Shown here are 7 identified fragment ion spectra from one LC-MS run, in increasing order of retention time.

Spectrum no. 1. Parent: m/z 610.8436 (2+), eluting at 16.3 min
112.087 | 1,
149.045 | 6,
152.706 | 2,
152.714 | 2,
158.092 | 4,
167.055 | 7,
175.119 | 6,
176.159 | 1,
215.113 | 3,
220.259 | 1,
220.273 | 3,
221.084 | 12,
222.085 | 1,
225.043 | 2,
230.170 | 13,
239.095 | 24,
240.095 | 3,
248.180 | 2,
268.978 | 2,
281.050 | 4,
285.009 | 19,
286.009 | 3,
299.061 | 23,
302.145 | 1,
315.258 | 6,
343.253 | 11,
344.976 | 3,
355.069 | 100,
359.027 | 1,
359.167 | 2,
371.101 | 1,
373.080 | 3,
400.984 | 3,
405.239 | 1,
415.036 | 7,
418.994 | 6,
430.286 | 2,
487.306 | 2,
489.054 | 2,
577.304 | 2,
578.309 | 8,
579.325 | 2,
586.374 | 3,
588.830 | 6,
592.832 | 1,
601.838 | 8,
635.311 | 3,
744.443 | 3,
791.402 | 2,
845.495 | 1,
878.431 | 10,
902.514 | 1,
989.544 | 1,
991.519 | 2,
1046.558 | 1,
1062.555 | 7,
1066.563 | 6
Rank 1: [+229.1629]-ISGVGTTGSGR 0.99
Chemical formula: C47[13C]4H90N15[15N]O18
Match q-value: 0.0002
Fragment assignments:
112.087 imm. R-NH3
158.092 y1-NH3
175.119 y1
215.113 y2-NH3
230.170 cleaved tag
302.145 y3-NH3
315.258 a1
343.253 b1
359.167 y4-NH3
430.286 b2
487.306 b3
586.374 b4
601.838 precursor-H2O²⁺
635.311 y7
744.443 b6
791.402 y9
845.495 b7
878.431 y10
902.514 b8
989.544 b9
1046.558 b10

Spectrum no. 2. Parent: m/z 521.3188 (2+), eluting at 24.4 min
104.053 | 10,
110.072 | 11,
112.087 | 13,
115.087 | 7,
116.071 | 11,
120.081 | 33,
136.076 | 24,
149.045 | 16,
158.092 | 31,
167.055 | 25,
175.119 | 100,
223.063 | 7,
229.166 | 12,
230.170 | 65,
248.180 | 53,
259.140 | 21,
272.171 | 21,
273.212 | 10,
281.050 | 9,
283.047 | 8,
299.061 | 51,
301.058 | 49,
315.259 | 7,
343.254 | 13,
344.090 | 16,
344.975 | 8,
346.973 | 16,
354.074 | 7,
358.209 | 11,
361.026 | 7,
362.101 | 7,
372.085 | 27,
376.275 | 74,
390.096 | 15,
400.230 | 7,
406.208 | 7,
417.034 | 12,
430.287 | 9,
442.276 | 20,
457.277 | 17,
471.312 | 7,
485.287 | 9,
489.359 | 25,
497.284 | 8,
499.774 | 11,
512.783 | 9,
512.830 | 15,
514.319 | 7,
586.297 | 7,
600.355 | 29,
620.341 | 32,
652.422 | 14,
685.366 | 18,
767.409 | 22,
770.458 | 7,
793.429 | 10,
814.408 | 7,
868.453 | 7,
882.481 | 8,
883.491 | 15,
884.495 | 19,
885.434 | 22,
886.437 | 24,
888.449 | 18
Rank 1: [+229.1629]-GLAEPLGR 0.90
Chemical formula: C43[13C]4H81N12[15N]O13
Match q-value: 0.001
Fragment assignments:
112.087 imm. R-NH3
158.092 y1-NH3
175.119 y1
230.170 cleaved tag
442.276 y4
471.312 b3
600.355 b4

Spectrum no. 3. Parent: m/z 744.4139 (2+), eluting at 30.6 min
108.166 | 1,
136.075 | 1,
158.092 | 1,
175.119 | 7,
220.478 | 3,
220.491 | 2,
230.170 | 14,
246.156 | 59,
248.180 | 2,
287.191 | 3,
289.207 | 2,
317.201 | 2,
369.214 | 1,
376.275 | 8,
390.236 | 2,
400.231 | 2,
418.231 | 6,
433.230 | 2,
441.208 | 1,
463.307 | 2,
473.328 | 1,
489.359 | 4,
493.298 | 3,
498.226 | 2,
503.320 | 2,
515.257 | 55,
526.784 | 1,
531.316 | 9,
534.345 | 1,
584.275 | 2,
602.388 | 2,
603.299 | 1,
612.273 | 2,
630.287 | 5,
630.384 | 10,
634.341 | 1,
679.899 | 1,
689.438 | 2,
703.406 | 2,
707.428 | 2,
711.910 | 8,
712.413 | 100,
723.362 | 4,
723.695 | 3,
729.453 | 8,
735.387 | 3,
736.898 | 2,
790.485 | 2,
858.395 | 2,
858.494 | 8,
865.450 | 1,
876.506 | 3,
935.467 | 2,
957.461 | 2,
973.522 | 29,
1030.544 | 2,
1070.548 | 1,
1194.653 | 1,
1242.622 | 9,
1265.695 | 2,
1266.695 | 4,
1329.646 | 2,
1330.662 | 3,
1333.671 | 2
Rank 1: [+229.1629]-SM[+15.9949]FSTAELK[+229.1629] 0.90
Chemical formula: C60[13C]8H112N12[15N]2O20S
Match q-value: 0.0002
Fragment assignments:
230.170 cleaved tag
289.207 a1
317.201 b1
376.275 y1
489.359 y2
634.341 b4-CH4SO
689.438 y4
712.413 precursor-CH4SO²⁺
735.387 b5-CH4SO
790.485 y5
935.467 b7-CH4SO

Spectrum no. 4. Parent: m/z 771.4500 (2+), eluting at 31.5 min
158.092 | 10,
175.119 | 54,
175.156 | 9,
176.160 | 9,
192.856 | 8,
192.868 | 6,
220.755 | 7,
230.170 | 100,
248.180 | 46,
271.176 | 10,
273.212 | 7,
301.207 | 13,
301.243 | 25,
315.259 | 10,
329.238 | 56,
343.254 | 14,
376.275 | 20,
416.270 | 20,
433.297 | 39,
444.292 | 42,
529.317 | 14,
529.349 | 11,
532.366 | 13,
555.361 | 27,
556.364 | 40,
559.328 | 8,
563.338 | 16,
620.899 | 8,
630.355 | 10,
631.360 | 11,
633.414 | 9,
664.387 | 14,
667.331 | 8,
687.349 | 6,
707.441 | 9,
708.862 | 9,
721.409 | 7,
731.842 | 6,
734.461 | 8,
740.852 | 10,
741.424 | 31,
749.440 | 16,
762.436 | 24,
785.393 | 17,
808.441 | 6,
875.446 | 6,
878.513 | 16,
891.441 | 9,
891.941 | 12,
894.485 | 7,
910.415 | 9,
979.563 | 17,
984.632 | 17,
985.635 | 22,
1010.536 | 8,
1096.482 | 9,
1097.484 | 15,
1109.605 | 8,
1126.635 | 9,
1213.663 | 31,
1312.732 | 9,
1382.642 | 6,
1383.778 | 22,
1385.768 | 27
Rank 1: [+229.1629]-VSFTGSTTVGK[+229.1629] 0.99
Chemical formula: C63[13C]8H118N14[15N]2O21
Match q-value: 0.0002
Fragment assignments:
230.170 cleaved tag
301.243 a1
329.238 b1
376.275 y1
416.270 b2
433.297 y2
532.366 y3
563.338 b3
633.414 y4
664.387 b4
721.409 b5
734.461 y5
808.441 b6
878.513 y7
979.563 y8
1010.536 b8
1109.605 b9
1126.635 y9
1213.663 y10

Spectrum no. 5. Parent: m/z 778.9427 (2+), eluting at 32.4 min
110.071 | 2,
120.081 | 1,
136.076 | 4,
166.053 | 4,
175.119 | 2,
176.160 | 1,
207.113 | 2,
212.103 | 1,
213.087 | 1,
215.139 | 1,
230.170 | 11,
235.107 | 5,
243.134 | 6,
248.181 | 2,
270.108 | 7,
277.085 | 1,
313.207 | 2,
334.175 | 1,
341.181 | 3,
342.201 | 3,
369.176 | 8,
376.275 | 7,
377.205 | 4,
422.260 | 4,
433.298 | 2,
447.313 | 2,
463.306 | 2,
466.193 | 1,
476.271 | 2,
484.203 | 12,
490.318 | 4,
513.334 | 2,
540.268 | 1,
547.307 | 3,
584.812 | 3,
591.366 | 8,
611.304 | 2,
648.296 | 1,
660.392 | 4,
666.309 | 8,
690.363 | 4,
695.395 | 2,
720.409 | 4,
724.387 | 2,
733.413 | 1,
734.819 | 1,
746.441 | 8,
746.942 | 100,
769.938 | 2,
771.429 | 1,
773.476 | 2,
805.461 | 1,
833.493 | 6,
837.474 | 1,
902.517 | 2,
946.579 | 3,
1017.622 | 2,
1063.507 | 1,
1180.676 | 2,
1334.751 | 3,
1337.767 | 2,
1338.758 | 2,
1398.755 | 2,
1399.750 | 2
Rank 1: [+229.1629]-M[+15.9949]YAIIETGGK[+229.1629] 0.99
Chemical formula: C64[13C]8H119N13[15N]2O20S
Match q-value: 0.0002
Fragment assignments:
136.076 imm. Y
230.170 cleaved tag
376.275 y1
377.205 b1
433.298 y2
476.271 b2-CH4SO
490.318 y3
540.268 b2
547.307 b3-CH4SO
591.366 y4
611.304 b3
660.392 b4-CH4SO
720.409 y5
724.387 b4
746.942 precursor-CH4SO²⁺
769.938 precursor-H2O²⁺
773.476 b5-CH4SO
833.493 y6
837.474 b5
902.517 b6-CH4SO
946.579 y7
1017.622 y8
1180.676 y9

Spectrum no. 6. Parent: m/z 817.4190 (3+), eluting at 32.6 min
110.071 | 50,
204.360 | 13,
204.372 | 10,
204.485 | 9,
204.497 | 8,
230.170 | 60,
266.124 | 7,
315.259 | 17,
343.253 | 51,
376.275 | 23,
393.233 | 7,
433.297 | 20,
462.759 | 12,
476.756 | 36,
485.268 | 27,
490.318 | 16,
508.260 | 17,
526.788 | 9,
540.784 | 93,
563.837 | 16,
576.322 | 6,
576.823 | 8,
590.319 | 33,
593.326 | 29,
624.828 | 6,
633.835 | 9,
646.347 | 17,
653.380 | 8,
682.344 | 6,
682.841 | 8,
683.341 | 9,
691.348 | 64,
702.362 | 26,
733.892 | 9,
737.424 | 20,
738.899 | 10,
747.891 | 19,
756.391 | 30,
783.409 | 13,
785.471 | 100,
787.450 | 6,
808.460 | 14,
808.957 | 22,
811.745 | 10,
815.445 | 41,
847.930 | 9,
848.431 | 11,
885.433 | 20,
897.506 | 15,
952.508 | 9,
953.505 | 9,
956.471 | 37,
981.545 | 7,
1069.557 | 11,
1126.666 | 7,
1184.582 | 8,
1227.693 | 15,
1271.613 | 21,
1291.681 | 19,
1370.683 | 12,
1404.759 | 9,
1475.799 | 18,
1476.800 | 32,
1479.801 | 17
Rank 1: [+229.1629]-DATANLHQVSDIAEYC[+57.0215]GK[+229.1629] 0.99
Chemical formula: C99[13C]8H170N26[15N]2O35S
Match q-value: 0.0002
Fragment assignments:
110.071 imm. H
230.170 cleaved tag
266.124 int HQ
376.275 y1
433.297 y2
476.756 b7²⁺
540.784 b8²⁺
590.319 b9²⁺
593.326 y3
624.828 b10-H2O²⁺
633.835 b10²⁺
682.344 b11-H2O²⁺
682.841 b11-NH3²⁺
683.341 b11-NH3²⁺ iso1
691.348 b11²⁺
702.362 b5
747.891 b12²⁺
756.391 y4
783.409 b13²⁺
787.450 a6
811.745 precursor-NH3³⁺
815.445 b6
847.930 b14²⁺
848.431 b14²⁺ iso1
885.433 y5
952.508 b7
953.505 b7 iso1
956.471 y6
1069.557 y7
1184.582 y8
1271.613 y9
1370.683 y10

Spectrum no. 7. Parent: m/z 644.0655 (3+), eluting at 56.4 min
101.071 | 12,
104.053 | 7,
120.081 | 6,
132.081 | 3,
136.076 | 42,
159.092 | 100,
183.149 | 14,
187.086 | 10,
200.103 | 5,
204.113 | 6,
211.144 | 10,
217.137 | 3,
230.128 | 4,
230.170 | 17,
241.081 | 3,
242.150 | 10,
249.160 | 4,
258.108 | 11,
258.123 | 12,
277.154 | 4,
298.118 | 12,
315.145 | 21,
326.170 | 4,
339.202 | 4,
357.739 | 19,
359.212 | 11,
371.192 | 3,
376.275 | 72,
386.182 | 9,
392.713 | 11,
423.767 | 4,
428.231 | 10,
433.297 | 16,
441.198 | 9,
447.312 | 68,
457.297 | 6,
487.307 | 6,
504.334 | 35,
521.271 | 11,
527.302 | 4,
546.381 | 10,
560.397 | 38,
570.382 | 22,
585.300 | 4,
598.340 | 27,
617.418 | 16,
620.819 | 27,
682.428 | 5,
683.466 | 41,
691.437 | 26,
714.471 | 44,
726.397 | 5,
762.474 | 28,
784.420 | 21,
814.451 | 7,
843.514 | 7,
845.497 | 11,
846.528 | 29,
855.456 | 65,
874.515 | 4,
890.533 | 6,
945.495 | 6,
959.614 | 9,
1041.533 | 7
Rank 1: [+229.1629]-NLLIYLQEPLQK[+229.1629] 0.99
Chemical formula: C85[13C]8H154N18[15N]2O23
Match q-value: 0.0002
Fragment assignments:
101.071 imm. Q
136.076 imm. Y
230.170 cleaved tag
339.202 int PLQ
357.739 y4²⁺
371.192 int LQE
376.275 y1
457.297 b2
487.307 y2-NH3
504.334 y2
570.382 b3
617.418 y3
683.466 b4
714.471 y4
843.514 y5
846.528 b5
959.614 b6
Further peaks fit a co-eluting peptide: [+229.1629]-EPAAWAWQAMLAK[+229.1629]/3 at m/z 644.36, with y2 447.312, b3 527.302, y3 560.397, b4 598.340, y4 691.437, y5 762.474, b5 784.420, b6 855.456, y6 890.533, b7 1041.533

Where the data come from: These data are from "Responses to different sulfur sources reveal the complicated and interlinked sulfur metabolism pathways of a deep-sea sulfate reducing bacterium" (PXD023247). Sample source (organism): Oceanidesulfovibrio marinus. Conditions of this sample: run type: fraction series; strain: CS1; material: cells. Protease: trypsin. Acquired on Q Exactive Plus with HCD.